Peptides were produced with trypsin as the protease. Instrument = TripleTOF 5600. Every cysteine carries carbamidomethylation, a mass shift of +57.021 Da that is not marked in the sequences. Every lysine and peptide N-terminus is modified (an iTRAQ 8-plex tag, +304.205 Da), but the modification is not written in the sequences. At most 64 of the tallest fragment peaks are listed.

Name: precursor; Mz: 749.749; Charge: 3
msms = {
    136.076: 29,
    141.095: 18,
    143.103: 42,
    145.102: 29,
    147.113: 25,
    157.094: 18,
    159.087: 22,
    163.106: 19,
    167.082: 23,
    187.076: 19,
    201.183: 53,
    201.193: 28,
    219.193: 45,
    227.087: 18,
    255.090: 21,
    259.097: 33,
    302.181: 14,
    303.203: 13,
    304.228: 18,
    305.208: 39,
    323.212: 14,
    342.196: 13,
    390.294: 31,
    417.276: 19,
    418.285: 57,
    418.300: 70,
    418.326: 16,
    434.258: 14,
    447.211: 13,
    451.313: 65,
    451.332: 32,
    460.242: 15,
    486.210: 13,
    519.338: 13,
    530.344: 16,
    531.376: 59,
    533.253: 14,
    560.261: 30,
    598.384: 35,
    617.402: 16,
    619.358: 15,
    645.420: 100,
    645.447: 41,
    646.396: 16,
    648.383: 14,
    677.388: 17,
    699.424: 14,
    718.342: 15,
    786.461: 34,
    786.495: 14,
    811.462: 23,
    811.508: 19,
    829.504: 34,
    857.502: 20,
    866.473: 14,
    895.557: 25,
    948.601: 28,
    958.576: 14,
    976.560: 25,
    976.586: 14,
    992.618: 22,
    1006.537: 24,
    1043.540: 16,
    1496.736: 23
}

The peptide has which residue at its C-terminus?
Lysine, symbol K.

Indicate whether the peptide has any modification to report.
No, none.

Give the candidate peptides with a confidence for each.
ILNPSFLDGEASTFK - secure, 99%

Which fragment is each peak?
390.29	a1
418.30	b1
451.31	y1
531.38	b2
598.38	y2
645.42	b3
699.42	y3
786.46	y4
811.51	b5-H2O
829.50	b5
857.50	y5
958.58	b6-H2O
976.59	b6

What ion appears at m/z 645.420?
The identity of the m/z 645.420 peak is b3: the first 3 residues (ILN), charge 1+.

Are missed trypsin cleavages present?
Count: 0.

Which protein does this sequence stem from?
Heparanase-like protein (Ahy_A03g013414, A0A445DVD3), residues 286 to 300 (shared; other genes: 1).